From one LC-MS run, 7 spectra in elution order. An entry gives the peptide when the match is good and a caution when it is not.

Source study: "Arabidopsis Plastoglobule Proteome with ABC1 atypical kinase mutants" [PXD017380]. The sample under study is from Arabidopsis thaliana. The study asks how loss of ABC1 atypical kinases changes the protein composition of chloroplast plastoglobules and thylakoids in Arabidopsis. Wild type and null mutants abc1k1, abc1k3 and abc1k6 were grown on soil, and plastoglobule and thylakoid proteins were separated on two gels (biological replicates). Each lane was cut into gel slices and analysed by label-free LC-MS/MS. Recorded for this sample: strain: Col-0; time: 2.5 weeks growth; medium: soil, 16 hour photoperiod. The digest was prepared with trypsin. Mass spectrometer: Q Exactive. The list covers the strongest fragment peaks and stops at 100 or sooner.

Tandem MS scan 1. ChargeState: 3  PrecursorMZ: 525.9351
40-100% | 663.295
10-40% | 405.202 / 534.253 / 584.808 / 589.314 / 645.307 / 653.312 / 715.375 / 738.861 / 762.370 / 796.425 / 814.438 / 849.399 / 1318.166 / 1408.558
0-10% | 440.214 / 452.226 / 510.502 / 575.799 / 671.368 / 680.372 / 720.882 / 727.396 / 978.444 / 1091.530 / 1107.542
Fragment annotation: 405.202 y3 | 534.253 y4 | 663.295 y5 | 727.396 b7 | 738.861 y13(2+) | 762.370 y6 | 796.425 b8-18 | 814.438 b8 | 849.399 y7 | 978.444 y8 | 1091.530 y9
Top candidate: VADKAIESVEETER 0.99

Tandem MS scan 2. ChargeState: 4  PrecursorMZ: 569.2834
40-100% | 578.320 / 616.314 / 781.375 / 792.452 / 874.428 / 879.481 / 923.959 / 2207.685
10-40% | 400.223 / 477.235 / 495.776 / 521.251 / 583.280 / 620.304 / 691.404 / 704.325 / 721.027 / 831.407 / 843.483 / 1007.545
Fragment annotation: 521.251 y12(3+) | 578.320 y4 | 583.280 y14(3+) | 616.314 y15(3+) | 691.404 y5 | 704.325 y11-17(2+) | 781.375 y12(2+) | 792.452 y6 | 874.428 y14(2+) | 879.481 y7 | 923.959 y15(2+) | 1007.545 y8
Top candidate: AGADIVSVHC[+57.0215]EQQSTIH[+15.9949]LHR 0.20 / AGADIVSVHC[+57.0215]EQQSTIHLH[+15.9949]R 0.20

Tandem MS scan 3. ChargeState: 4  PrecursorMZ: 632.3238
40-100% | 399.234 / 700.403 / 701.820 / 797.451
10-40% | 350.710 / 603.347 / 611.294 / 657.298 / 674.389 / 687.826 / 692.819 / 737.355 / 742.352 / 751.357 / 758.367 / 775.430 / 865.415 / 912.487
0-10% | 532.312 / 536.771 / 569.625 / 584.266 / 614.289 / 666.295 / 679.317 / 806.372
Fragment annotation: none
Top candidate: unassigned

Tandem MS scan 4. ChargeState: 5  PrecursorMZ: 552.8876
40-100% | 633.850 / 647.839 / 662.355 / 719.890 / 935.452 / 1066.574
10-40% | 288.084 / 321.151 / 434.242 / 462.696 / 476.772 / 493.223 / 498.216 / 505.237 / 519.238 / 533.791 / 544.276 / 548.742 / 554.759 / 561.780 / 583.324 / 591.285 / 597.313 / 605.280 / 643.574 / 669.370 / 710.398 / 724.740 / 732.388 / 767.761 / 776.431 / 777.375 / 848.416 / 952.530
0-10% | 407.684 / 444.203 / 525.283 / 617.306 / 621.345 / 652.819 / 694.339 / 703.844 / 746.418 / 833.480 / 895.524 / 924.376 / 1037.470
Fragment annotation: 288.084 internal DGD | 434.242 y3 | 476.772 y8(2+) | 525.283 y9-17(2+) | 533.791 y9(2+) | 548.742 b11(2+) | 583.324 y10(2+) | 597.313 y4 | 605.280 b12(2+) | 633.850 y11(2+) | 652.819 b13-18(2+) | 669.370 y12(2+) | 703.844 b14-17(2+) | 710.398 y5 | 719.890 y13(2+) | 724.740 y20(3+) | 767.761 y21(3+) | 776.431 y14(2+) | 895.524 y7 | 952.530 y8 | 1066.574 y9
Top candidate: TADGDEGGKHQLITATVNGGKLYIC[+71.0371]K 0.70

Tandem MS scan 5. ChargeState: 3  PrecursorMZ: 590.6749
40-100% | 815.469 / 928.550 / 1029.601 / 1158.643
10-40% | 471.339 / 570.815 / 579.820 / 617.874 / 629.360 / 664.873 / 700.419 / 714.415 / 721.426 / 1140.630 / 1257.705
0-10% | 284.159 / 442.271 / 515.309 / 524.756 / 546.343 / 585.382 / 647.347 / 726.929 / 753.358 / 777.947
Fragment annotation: 442.271 b5 | 471.339 y4 | 515.309 y9(2+) | 570.815 y10-18(2+) | 579.820 y10(2+) | 585.382 y5 | 629.360 y11(2+) | 664.873 y12(2+) | 714.415 y6 | 721.426 y13(2+) | 777.947 y14(2+) | 815.469 y7 | 928.550 y8 | 1029.601 y9 | 1140.630 y10-18 | 1158.643 y10 | 1257.705 y11
Top candidate: GSALLAVETLTENPKVK 0.99

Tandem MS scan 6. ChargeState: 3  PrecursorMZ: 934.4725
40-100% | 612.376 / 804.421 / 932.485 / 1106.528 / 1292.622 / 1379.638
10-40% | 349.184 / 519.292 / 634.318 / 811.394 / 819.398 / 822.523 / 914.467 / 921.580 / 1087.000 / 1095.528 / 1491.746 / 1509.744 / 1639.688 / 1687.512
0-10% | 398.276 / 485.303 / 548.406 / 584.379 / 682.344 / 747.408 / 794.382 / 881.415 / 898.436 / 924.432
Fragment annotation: 349.184 y3 | 398.276 internal KGLV | 519.292 y5 | 584.379 a6 | 612.376 b6 | 634.318 y6 | 747.408 y7 | 804.421 y8 | 822.523 b8 | 914.467 y9-18 | 921.580 b9 | 932.485 y9 | 1087.000 y20-17(2+) | 1095.528 y20(2+) | 1106.528 y10 | 1292.622 y11 | 1379.638 y12
Top candidate: VDKGLVPLVGSNNESWC[+71.0371]QGLDGLSSR 0.40

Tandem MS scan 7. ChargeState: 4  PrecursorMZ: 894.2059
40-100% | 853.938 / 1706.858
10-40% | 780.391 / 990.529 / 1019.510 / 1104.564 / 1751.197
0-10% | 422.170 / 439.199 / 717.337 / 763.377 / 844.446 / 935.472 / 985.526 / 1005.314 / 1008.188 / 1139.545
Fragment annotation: 422.170 b3-17 | 439.199 b3 | 780.391 y7 | 853.938 y16(2+) | 935.472 y17(2+) | 990.529 y9 | 1019.510 y19(2+) | 1104.564 y10 | 1139.545 y22-18(2+) | 1706.858 y16
Top candidate: QYFLGLEKGLAGSGNPAYPGGPFFNPLGFGKDEK isolated at M+1 0.60